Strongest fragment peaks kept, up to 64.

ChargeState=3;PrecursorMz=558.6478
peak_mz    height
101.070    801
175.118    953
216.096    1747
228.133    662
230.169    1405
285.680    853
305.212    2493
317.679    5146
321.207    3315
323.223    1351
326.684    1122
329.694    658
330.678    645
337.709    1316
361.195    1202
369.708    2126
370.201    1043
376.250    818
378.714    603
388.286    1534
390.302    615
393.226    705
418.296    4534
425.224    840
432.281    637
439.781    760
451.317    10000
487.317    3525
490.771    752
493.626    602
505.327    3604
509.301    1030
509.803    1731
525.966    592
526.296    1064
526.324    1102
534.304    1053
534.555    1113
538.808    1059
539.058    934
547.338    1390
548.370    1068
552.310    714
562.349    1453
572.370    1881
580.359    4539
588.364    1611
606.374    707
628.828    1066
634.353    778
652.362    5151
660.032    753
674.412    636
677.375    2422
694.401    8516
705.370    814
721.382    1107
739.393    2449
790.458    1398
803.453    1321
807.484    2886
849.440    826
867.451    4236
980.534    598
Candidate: [TMTpro]-LSM[Oxidation]SQLNEK[TMTpro]
Certainty: very strong
Formula: C59[13C]14H126N14[15N]4O23S
Calculated monoisotopic mass: 1672.9315 Da
Bonds covered: 8 of 8
Measured neutral mass: 1672.922 Da
Order taken from the database: none
Assigned peaks: {"Imm-Q": 101.07, "SQ internal": 216.10, "LN internal": 228.13, "cleaved tag": 305.21, "a1+": 390.30, "b1+": 418.30, "y1+": 451.32, "b2-H2O+": 487.32, "b2+": 505.33, "y2-H2O+": 562.35, "y2+": 580.36, "b3-CH4SO+": 588.36, "y8++": 628.83, "b3-H2O+": 634.35, "b3+": 652.36, "y3-NH3+": 677.38, "y3+": 694.40, "b4-H2O+": 721.38, "b4+": 739.39, "y4-NH3+": 790.46, "b5-CH4SO+": 803.45, "y4+": 807.48, "b5-H2O+": 849.44, "b5+": 867.45, "b6+": 980.53}

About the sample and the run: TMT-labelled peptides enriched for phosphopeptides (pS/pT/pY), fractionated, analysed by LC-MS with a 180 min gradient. Conditions of this sample: fraction: 6. Protease used: trypsin. The technique used to fragment the peptides was HCD.